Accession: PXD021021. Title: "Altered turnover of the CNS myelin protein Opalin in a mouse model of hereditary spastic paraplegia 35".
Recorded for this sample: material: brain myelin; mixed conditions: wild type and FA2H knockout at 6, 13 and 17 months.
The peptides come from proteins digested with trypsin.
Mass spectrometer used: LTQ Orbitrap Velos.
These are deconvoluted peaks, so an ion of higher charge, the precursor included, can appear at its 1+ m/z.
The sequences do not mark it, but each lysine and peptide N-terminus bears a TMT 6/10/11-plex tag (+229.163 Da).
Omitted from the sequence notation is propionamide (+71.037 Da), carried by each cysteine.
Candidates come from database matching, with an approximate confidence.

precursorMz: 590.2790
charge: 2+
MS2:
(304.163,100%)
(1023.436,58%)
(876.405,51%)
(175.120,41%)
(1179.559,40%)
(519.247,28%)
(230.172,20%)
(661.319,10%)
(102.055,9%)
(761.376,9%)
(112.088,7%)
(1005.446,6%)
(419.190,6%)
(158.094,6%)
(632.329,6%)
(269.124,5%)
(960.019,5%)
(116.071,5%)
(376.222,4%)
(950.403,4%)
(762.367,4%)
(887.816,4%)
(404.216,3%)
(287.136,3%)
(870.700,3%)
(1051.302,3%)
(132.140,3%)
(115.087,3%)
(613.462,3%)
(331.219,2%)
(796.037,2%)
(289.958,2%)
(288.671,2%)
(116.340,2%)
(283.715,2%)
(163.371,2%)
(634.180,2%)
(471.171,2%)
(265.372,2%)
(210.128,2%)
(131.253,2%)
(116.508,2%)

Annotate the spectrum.
m/z 102.055: imm(E)
m/z 112.088: imm(R-NH3)
m/z 158.094: y1-NH3
m/z 175.120: y1
m/z 230.172: cleaved tag
m/z 287.136: y2-NH3
m/z 304.163: y2
m/z 376.222: a1
m/z 404.216: b1
m/z 419.190: y3
m/z 519.247: b2
m/z 632.329: b3
m/z 661.319: y5
m/z 761.376: b4
m/z 876.405: b5
m/z 1005.446: b6
m/z 1179.559: parent

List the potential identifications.
CDLEDER (prob. 99%)

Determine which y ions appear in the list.
y1, y2, y3 and y5.

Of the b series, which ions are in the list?
b1, b2, b3, b4, b5 and b6.

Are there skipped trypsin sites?
None present.

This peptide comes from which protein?
Ras-related protein Rap-1A (Rap1a, P62835), residues 118 to 124; number of other genes with the same peptide: 3.